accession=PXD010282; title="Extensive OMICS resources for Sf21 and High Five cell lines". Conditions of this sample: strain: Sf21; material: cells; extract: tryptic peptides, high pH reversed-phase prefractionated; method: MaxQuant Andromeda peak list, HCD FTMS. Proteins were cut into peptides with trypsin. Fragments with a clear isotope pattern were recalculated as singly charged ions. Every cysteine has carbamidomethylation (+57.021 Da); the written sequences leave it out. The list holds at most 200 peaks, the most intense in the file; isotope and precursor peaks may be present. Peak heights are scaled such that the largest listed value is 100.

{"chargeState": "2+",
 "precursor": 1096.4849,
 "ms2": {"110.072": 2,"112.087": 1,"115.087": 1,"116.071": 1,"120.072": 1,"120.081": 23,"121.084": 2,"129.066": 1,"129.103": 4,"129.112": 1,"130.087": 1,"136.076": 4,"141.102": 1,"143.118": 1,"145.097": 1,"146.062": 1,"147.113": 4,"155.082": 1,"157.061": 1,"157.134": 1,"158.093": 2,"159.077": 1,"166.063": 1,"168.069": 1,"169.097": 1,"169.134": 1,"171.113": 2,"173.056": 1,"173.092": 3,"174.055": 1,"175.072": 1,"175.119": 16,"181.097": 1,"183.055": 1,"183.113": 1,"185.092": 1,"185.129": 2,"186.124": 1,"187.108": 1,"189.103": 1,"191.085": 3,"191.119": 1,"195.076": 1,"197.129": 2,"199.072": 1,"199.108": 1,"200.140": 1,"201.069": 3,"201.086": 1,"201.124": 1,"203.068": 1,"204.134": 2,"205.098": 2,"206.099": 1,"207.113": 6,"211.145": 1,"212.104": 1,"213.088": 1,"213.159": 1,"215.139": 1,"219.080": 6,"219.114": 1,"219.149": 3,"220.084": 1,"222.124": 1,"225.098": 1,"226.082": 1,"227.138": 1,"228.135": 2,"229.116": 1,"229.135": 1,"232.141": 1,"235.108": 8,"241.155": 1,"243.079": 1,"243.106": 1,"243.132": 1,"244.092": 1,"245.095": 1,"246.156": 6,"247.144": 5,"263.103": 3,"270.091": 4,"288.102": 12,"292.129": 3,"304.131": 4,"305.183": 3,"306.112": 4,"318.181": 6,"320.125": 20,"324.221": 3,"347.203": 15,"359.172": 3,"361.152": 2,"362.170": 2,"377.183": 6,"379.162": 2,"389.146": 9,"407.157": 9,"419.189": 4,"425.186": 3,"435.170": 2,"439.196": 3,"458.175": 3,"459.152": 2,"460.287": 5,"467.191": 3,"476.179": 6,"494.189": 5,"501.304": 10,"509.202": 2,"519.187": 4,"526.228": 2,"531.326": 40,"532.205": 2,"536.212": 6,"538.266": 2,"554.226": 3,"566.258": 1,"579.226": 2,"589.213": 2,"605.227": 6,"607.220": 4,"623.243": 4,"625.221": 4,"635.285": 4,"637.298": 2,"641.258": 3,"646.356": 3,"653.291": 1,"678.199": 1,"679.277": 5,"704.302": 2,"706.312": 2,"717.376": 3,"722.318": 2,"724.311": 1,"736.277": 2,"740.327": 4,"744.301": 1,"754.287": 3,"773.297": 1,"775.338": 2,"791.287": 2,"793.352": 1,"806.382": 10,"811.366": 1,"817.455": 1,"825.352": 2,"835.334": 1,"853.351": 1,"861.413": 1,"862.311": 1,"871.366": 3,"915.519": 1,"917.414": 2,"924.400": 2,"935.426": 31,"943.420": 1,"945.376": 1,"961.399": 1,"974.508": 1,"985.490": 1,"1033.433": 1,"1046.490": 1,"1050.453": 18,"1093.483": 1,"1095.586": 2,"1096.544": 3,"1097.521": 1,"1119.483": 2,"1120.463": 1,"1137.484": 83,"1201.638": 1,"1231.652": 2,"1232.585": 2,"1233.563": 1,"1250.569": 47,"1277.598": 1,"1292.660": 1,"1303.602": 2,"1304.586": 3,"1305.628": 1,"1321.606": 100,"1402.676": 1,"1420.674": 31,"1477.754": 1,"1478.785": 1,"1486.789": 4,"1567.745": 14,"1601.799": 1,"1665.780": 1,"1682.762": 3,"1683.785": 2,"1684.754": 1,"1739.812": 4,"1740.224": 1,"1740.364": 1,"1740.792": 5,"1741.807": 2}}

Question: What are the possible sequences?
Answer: {"MSSFGDFVAISDECDAITAR": "near certain, 99%"}

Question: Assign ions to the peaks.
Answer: 112.09 [imm(R-NH3)]; 120.08 [imm(F)]; 121.08 [imm(F) M+1]; 129.11 [imm(R)]; 143.12 [int(VA-CO)]; 145.10 [int(TA-CO)]; 155.08 [int(TA-H2O)]; 157.06 [int(SS-H2O)]; 157.13 [int(AI-CO)]; 158.09 [y1-NH3]; 171.11 [int(VA)]; 173.06 [int(GD)]; 173.09 [int(TA)]; 175.07 [int(SS)]; 175.12 [y1]; 183.11 [int(IS-H2O)]; 185.13 [int(AI)]; 191.09 [a2]; 197.13 [int(IT-H2O)]; 201.07 [b2-H2O]; 201.12 [int(IS)]; 203.07 [int(SD)]; 205.10 [int(FG)]; 206.10 [int(FG) M+1]; 207.11 [int(SF-CO)]; 215.14 [int(IT)]; 219.08 [b2]; 219.15 [int(FV-CO)]; 220.08 [b2 M+1]; 235.11 [int(SF)]; 246.16 [y2]; 247.14 [int(FV)]; 263.10 [int(DF)]; 288.10 [b3-H2O]; 292.13 [int(SFG)]; 306.11 [b3]; 318.18 [int(FVA)]; 320.13 [int(FGD)]; 347.20 [y3]; 362.17 [int(DFV)]; 379.16 [int(SSFG)]; 407.16 [int(SFGD)]; 435.17 [b4-H2O]; 460.29 [y4]; 467.19 [int(FGDF)]; 531.33 [y5]; 607.22 [b6-H2O]; 646.36 [y6]; 754.29 [b7-H2O]; 806.38 [y7]; 853.35 [b8-H2O]; 871.37 [b8]; 917.41 [y8-H2O]; 924.40 [b9-H2O]; 935.43 [y8]; 1033.43 [y9-NH3]; 1050.45 [y9]; 1119.48 [y10-H2O]; 1120.46 [y10-NH3]; 1137.48 [y10]; 1250.57 [y11]; 1303.60 [y12-H2O]; 1304.59 [y12-NH3]; 1321.61 [y12]; 1402.68 [y13-H2O]; 1420.67 [y13]; 1567.75 [y14]; 1682.76 [y15]

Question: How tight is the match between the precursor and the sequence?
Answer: Expected m/z 1096.4854; deviation -0.4 ppm.

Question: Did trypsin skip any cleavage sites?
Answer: Count: 0.

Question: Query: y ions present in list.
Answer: y1, y2, y3, y4, y5, y6, y7, y8, y9, y10, y11, y12, y13, y14 and y15.

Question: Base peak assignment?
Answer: m/z 1321.606 is y12: the last 12 residues (AISDECDAITAR), charge 1+.